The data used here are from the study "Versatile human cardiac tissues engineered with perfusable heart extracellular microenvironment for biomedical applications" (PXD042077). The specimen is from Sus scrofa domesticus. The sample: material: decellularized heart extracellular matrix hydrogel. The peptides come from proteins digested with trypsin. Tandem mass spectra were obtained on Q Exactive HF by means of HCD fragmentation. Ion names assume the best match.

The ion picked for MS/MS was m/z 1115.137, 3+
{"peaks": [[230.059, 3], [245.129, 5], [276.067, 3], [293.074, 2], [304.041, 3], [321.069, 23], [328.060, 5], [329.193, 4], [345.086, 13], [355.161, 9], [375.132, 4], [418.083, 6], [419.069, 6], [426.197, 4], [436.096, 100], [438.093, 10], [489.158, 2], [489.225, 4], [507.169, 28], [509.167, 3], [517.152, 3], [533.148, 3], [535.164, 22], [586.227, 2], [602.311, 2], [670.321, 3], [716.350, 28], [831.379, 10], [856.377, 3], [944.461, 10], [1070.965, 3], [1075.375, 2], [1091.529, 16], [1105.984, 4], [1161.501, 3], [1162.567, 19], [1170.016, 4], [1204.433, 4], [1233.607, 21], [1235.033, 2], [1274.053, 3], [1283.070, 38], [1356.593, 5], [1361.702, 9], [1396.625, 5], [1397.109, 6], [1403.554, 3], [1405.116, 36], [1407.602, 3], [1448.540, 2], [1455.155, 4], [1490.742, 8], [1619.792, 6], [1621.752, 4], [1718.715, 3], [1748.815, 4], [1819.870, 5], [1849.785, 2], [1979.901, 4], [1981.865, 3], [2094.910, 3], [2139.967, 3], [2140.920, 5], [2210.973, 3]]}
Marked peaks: 329.19 y3, 489.23 y4, 602.31 y5, 716.35 y6, 831.38 y7, 944.46 y8, 1091.53 y9, 1162.57 y10, 1233.61 y11, 1361.70 y12, 1490.74 y13, 1619.79 y14, 1748.82 y15, 1819.87 y16, 1979.90 y17, 2210.97 y19, 1105.98 y19^2, 1170.02 y20^2, 1283.07 y22^2, 1356.59 y23^2, 1405.12 y24^2, 321.07 b2, 436.10 b3, 535.16 b4, 1161.50 y20-17^2, 1274.05 y22-18^2, 418.08 b3-18, 517.15 b4-18, 293.07 a2, 507.17 a4, 245.13 int(PF), 276.07 int(C(cam)D), 355.16 int(PEQ), 375.13 int(C(cam)DV), 426.20 int(PEQA), 586.23 int(PEQAC(cam)), 670.32 int(PFPEQA)
Peptide: C(cam)C(cam)DVPFPEQAC(cam)C(cam)AEEEKAAFIDNLC(cam)GPR (confidence 0.99)
Modified residues: carbamidomethylation on C1, carbamidomethylation on C2, carbamidomethylation on C11, carbamidomethylation on C12 and carbamidomethylation on C25 | Formula: C138H211N39O48S5 | Calculated mass: 3342.3872 Da | Intensity explained: 81% | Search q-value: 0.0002 | Protein match: Extracellular matrix protein 1 (ECM1, A0A0B8RTR5) | Position in protein: 450-477 | Precursor neutral mass: 3342.389 Da | Stretches of unproven order: P7-E8, A10-C11, G26-R28